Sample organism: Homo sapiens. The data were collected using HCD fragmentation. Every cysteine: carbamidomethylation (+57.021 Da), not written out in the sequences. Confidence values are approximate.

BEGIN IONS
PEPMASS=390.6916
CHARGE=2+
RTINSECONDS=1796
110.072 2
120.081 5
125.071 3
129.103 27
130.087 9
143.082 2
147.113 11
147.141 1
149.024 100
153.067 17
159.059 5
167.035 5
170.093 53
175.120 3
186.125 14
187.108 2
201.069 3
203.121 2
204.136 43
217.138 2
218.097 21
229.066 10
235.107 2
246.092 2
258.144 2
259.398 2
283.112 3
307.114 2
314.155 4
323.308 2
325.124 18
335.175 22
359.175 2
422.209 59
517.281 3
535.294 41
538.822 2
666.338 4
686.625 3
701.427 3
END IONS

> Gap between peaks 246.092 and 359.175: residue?
The residue mass of leucine or isoleucine (L/I) is 113.084, which matches the gap of 113.083.

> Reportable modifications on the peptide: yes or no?
No modification to report.

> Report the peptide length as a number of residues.
Residues: 7.

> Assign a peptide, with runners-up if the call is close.
NMLSMGK (near certain, 99%)

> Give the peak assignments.
129.103 (y1-H2O), 130.087 (y1-NH3), 147.113 (y1), 186.125 (y2-H2O), 187.108 (y2-NH3), 204.136 (y2), 218.097 (a2), 229.066 (b2-NH3), 246.092 (b2), 335.175 (y3), 359.175 (b3), 422.209 (y4), 517.281 (y5-H2O), 535.294 (y5), 666.338 (y6)

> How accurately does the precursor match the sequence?
Calculation gives m/z 390.6908, hence an error of +2.1 ppm.

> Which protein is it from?
ATPase GET3 (GET3, O43681), residues 123 to 129.

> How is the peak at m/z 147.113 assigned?
m/z 147.113 is assigned as y1, that is, the last residue (K), charge 1+.

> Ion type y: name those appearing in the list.
y1, y2, y3, y4, y5 and y6.